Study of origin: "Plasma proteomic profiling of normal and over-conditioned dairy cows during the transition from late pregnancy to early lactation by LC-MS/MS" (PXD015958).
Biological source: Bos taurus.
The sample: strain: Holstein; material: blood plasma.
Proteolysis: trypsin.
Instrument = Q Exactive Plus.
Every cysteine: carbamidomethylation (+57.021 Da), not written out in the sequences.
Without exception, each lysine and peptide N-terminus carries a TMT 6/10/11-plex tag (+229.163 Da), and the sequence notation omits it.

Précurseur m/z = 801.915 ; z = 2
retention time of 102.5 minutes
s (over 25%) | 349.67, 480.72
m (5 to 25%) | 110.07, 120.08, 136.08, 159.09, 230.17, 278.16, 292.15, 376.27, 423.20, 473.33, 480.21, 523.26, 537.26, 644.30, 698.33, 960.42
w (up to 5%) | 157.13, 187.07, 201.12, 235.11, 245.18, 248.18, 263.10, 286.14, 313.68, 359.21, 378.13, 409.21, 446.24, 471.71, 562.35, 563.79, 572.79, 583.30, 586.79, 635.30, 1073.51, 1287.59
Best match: ESHDFDLVDALL (99%)
Chemical formula: C69[13C]4H112N15[15N]O24
Monoisotopic mass: 1601.8140 Da
Intensity explained: 68%
Bond coverage: 9 of 11
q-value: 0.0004
Order not shown by the fragments: F5-D6
Labelled peaks: 245.18 = y2, 359.21 = b1, 446.24 = b2, 583.30 = b3, 698.33 = b4, 960.42 = b6, 480.72 = b6++, 1073.51 = b7, 537.26 = b7++, 586.79 = b8++, 1287.59 = b9, 644.30 = b9++, 471.71 = b6-H2O++, 635.30 = b9-H2O++, 187.07 = int. DA, 235.11 = int. DF-CO, 263.10 = int. DF, 286.14 = int. VDA, 378.13 = int. DFD, 110.07 = imm. H, 120.08 = imm. F, 230.17 = intact tag